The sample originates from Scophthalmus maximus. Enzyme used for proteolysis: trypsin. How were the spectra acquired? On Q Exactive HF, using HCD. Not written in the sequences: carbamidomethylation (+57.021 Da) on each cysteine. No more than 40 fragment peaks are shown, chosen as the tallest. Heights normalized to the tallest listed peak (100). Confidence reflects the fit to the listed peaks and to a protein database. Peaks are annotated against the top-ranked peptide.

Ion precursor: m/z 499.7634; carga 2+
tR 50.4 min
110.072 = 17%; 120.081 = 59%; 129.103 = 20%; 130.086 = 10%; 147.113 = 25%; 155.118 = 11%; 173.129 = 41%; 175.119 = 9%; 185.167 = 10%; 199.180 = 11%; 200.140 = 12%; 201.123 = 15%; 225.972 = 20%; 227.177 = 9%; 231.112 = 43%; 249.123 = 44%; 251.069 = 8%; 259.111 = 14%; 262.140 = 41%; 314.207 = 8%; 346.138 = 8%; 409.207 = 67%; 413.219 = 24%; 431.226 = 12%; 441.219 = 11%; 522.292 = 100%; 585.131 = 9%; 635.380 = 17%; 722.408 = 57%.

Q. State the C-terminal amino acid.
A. K (lysine).

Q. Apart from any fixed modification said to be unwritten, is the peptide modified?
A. Modifications to report: none.

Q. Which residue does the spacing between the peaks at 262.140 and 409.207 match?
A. Subtraction gives 147.067, which matches the residue mass of phenylalanine (F) (147.068).

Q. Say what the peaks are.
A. 120.081 is immonium F; 129.103 is y1-H2O; 130.086 is y1-NH3; 147.113 is y1; 173.129 is internal SI-CO; 199.180 is internal II-CO; 201.123 is internal SI; 227.177 is internal II; 249.123 is a2; 259.111 is b2-H2O; 262.140 is y2; 314.207 is internal SII; 346.138 is b3-H2O; 409.207 is y3; 522.292 is y4; 635.380 is y5; 722.408 is y6

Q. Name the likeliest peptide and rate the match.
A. EFSIIFDK [99%]

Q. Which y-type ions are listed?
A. y1, y2, y3, y4, y5 and y6.

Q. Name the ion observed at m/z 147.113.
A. You are looking at y1 at m/z 147.113, which corresponds to the last residue (K), charge 1+.